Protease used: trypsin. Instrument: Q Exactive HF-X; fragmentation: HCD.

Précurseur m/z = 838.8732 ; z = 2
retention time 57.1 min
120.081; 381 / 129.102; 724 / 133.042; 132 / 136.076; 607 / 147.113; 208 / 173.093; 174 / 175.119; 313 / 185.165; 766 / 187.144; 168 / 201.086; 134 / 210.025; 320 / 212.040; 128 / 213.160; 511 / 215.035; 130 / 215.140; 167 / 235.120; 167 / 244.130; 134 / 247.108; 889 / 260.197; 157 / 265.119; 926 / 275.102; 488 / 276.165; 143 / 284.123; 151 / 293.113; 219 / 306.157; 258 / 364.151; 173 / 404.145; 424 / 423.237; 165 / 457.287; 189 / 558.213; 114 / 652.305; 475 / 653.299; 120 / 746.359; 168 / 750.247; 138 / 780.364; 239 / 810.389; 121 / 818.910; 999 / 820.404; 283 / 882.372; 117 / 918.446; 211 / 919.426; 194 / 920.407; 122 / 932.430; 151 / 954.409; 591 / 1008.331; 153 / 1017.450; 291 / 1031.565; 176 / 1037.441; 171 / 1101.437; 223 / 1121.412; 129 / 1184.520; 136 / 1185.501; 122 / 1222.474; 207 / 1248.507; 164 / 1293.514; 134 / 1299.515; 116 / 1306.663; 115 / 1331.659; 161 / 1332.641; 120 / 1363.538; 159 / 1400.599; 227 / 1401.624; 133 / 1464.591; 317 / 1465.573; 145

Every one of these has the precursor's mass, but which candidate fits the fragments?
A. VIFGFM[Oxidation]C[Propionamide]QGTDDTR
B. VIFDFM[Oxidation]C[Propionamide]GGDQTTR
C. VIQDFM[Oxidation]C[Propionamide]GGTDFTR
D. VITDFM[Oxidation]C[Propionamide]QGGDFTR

D. b and y ions matched in the spectrum: 4 for A, 4 for B, 5 for C and 11 for D.

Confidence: high
Marked peaks:
  175.12 y1 +R
  276.17 y2 +T
  423.24 y3 +F
  652.31 y6 +GGD
  780.36 y7 +Q
  954.41 y8 +C[Propionamide]
  1101.44 y9 +M[Oxidation]
  1248.51 y10 +F
  1363.54 y11 +D
  1464.59 y12 +T
  213.16 b2 +VI
  1037.44 y9-64
  1184.52 y10-64
  1400.60 y12-64
  185.17 a2
  364.15 internal TDF
  120.08 immonium F